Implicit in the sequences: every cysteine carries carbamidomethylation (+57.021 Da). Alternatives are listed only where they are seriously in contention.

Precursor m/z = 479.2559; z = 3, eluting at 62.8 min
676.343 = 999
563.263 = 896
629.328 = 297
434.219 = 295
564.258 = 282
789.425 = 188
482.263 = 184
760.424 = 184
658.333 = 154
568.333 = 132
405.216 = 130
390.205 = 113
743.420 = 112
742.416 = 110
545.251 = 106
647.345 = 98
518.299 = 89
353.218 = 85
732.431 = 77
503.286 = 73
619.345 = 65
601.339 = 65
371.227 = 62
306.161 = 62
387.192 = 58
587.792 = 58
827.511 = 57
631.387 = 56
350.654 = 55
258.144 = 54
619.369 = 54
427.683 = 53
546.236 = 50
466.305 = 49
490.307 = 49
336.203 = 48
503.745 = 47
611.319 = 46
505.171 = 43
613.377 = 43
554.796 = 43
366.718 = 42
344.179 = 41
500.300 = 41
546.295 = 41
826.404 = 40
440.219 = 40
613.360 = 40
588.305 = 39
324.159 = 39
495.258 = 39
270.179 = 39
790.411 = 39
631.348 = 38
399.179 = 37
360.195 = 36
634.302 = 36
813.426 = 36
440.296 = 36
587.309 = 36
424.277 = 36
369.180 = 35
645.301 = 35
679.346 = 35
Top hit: EKLEFLLEQMR
Confidence in the match: tentative
Next best: EKIEFLLEQMR - tentative
I/L variants: identical fragment masses.
Observed mass: 1434.746 Da
Peak annotations, assuming the first:
y2 +MR: 306.161
y3 +Q: 434.219
y4 +E: 563.263
y5 +L: 676.343
y6 +L: 789.425
b2 +EK: 258.144
b3 +L: 371.227
b5 +EF: 647.345
b6 +L: 760.424
y4-H2O: 545.251
y4-NH3: 546.236
y5-H2O: 658.333
b3-H2O: 353.218
b4-H2O: 482.263
b5-H2O: 629.328
b6-H2O: 742.416
a5: 619.345
a6: 732.431
int(LEF): 390.205
int(LEFL): 503.286
int(KLEF): 518.299

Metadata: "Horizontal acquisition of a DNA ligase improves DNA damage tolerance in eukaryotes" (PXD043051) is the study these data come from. The origin of the sample is Adineta vaga. Digestion of the proteins employed trypsin. The experiment used timsTOF Pro as its mass spectrometer.